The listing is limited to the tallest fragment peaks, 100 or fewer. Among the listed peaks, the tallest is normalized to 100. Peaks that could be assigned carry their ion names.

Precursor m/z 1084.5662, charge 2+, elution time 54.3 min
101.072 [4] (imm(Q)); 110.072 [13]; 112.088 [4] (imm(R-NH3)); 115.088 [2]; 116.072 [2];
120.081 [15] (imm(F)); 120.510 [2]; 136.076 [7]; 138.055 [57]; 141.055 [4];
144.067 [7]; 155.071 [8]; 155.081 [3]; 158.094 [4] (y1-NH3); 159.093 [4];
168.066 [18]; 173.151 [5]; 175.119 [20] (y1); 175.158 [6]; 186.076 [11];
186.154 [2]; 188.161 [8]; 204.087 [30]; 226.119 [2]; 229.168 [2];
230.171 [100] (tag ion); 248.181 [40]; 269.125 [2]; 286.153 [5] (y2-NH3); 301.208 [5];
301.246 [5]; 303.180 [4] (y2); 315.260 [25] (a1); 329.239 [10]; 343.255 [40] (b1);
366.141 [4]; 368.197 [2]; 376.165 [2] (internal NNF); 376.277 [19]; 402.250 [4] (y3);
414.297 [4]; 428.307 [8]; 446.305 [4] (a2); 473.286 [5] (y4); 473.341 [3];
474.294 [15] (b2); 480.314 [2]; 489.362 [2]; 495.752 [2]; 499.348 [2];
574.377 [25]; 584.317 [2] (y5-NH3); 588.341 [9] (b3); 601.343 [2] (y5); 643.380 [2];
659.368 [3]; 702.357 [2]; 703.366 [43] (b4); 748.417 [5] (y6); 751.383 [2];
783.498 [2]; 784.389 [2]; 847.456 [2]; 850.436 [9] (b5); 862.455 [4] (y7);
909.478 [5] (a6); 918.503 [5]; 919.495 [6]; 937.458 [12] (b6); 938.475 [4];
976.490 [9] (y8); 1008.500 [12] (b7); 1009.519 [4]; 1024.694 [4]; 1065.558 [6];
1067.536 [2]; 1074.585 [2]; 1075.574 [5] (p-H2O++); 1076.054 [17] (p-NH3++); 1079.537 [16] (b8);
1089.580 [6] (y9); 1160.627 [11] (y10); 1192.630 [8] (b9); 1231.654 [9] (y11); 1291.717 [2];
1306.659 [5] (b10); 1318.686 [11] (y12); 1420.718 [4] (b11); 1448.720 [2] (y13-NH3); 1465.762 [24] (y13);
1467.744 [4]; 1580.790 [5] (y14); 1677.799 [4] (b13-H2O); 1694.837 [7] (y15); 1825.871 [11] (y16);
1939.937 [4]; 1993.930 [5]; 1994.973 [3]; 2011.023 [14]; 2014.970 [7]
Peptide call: (tmt)-LMNDFSAALNNFQAVQR
Match probability: 0.99
Modifications: a TMT 6/10/11-plex tag on the N-terminus | Theoretical neutral mass: 2167.1047 Da | Error: +6.1 ppm | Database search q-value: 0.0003 | From protein: Syntaxin-12 (STX12, Q86Y82) | Position in protein: 106-122 | Order taken from the database: none

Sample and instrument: The biological source of the sample is Homo sapiens. Experimental condition: run type: fraction series; material: synovial tissue; mixed groups: rheumatoid arthritis pools and osteoarthritis pools; extract: high pH reversed-phase peptide fraction. Digest: trypsin. Fragmentation by HCD; spectra measured on Q Exactive.